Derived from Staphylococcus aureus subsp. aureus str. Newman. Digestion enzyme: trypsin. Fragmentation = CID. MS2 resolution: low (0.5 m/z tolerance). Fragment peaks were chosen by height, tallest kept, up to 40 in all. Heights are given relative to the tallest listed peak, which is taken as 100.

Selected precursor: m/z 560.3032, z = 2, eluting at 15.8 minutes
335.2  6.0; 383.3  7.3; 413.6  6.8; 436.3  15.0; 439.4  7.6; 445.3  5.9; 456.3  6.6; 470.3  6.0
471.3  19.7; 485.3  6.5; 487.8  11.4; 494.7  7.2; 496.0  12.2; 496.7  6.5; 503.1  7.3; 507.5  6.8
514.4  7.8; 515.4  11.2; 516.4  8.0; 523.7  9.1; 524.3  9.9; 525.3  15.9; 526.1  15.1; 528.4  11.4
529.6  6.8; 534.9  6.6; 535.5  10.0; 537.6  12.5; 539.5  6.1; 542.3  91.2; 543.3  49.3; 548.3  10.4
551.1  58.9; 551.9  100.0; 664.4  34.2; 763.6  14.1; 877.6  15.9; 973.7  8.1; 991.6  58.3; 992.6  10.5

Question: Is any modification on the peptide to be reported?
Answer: No modification to report.

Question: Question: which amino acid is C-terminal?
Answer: Lysine, i.e. K.

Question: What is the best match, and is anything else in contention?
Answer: KNNVEVTTSK
Estimated confidence: 99%

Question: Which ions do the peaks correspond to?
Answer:
* 335.2 = y3
* 436.3 = y4
* 456.3 = b4
* 535.5 = y5
* 551.1 = prec-H2O++
* 664.4 = y6
* 763.6 = y7
* 877.6 = y8
* 973.7 = b9
* 991.6 = y9
* 992.6 = y9 13C

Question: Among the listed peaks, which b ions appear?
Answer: b4 and b9.

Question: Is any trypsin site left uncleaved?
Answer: 1 skipped, after K1.

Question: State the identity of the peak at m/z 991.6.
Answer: That peak, m/z 991.6, is y9: the last 9 residues (NNVEVTTSK), charge 1+.